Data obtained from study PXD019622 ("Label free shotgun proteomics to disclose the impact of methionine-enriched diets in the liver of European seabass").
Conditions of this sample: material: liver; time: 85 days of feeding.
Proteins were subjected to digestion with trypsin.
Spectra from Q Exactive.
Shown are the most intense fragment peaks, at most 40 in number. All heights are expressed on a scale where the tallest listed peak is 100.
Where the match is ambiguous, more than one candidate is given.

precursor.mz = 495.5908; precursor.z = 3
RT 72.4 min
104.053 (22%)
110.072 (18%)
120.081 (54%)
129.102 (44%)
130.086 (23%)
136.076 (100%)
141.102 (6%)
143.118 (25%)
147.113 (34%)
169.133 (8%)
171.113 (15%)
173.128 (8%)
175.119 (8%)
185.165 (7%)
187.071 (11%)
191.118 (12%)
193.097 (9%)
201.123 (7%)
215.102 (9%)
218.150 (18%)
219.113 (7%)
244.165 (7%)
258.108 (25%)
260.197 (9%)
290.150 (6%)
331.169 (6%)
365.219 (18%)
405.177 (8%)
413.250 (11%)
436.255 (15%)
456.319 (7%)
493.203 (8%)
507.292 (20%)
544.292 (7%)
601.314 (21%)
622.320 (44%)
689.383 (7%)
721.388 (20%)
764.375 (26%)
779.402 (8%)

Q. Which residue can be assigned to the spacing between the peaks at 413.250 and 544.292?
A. A gap of 131.042 fits methionine (M), residue mass 131.040.

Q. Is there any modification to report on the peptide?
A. Nope.

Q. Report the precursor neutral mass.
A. Mass (neutral) 1483.751 Da, computed as (m/z − 1.00728) × 3.

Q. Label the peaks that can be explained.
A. y1 (147.113), y2 (218.150), y3 (365.219), y4 (436.255), y5 (507.292), y6 (622.320), y7 (721.388), b4 (413.250), b5 (544.292), b6 (601.314), b7 (764.375), y1-H2O (129.102), y1-NH3 (130.086), y2-NH3 (201.123), int VA-CO (143.118), int VA (171.113), int DA (187.071), int AF-CO (191.118), int VD (215.102), int AF (219.113), int DAA (258.108), int AAF (290.150), int DAAF (405.177), imm. M (104.053), imm. F (120.081), imm. Y (136.076)

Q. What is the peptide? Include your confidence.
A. KNVAMGYVDAAFAK
Estimated probability: 0.99

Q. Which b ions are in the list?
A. b4, b5, b6 and b7.

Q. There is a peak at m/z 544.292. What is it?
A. The ion at m/z 544.292 is b5, corresponding to the first 5 residues (KNVAM), charge 1+.

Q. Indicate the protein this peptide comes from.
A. Aminomethyltransferase (amt, A0A8P4G6J8), residues 435 to 448.

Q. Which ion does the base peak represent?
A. The peak at m/z 136.076 belongs to imm. Y, i.e. the immonium ion of tyrosine.